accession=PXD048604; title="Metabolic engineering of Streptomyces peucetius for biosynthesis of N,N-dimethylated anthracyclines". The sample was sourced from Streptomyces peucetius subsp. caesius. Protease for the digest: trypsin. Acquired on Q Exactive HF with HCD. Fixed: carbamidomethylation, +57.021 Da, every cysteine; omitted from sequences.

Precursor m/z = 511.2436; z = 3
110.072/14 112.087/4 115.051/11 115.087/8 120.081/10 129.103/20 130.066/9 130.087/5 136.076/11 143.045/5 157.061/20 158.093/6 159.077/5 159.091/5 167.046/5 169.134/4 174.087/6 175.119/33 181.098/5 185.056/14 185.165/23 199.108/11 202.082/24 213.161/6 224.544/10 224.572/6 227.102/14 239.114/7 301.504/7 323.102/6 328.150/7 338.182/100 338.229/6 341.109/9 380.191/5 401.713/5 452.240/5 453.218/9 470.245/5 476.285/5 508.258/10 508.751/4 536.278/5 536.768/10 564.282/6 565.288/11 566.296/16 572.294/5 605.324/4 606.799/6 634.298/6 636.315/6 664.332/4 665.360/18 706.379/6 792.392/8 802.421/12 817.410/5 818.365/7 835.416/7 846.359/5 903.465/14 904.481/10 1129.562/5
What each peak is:
- immonium H, 110.072
- immonium R-NH3, 112.087
- immonium Y, 136.076
- y1-NH3, 158.093
- a2, 174.087
- y1, 175.119
- b2-NH3, 185.056
- internal-VI-CO, 185.165
- internal-PE-CO, 199.108
- b2, 202.082
- internal-VI, 213.161
- internal-PE, 227.102
- internal-TH, 239.114
- internal-PET, 328.150
- y2, 338.182
- y6++, 401.713
- y7++, 452.240
- internal-PETHV, 564.282
- y9++, 565.288
- y4, 566.296
- y5, 665.360
- y6, 802.421
- y7, 903.465
- y9, 1129.562
First choice: SNSNPETHVIDYR
Match confidence: 99%
Other possibilities: none found
Modifications: none | Protein's organism: Streptomyces peucetius